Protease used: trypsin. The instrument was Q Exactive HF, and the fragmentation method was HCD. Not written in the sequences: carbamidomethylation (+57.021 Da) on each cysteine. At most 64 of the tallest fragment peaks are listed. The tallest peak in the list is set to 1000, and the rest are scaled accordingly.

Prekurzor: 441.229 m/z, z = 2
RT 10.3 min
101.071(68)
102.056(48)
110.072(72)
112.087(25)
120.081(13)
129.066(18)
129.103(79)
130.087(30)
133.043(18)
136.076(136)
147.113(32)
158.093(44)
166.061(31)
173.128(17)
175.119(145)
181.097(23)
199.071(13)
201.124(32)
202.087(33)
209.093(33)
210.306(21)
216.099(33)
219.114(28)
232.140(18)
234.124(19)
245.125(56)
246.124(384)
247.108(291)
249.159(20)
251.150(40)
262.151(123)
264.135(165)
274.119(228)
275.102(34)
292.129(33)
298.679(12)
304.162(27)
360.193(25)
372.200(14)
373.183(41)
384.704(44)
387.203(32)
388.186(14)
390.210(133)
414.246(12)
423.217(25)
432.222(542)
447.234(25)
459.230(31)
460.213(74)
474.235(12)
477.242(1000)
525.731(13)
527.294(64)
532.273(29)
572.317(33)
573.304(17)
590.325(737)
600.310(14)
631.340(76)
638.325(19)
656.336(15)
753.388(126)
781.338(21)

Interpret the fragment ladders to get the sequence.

Precursor m/z 441.229 at 2+ works out to 880.443 Da neutral mass.

The y series is read from the C-terminus and starts from water plus a proton (19.018):
y1 175.119: +156.101 = R
y2 262.151: +87.032 = S
y3 390.210: +128.059 = Q
y4 477.242: +87.032 = S
y5 590.325: +113.083 = L/I
y6 753.388: +163.063 = Y
Last y ion to MH+: 128.06 = Q

Calculated mass 880.440 Da; matched peptide QYISQSR. The steps do not tell L from I, so the letters chosen there are not shown by the ladders.

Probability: 99%
Explained peaks: 175.119 (y1); 262.151 (y2); 390.210 (y3); 477.242 (y4); 590.325 (y5); 753.388 (y6); 292.129 (b2); 158.093 (y1-NH3); 245.125 (y2-NH3); 372.200 (y3-H2O); 373.183 (y3-NH3); 459.230 (y4-H2O); 460.213 (y4-NH3); 572.317 (y5-H2O); 573.304 (y5-NH3); 274.119 (b2-H2O); 275.102 (b2-NH3); 387.203 (b3-H2O); 388.186 (b3-NH3); 474.235 (b4-H2O); 101.071 (a1); 264.135 (a2); 432.222 (precursor-H2O++); 173.128 (internal IS-CO); 201.124 (internal IS); 216.099 (internal SQ); 112.087 (imm. R-NH3); 136.076 (imm. Y)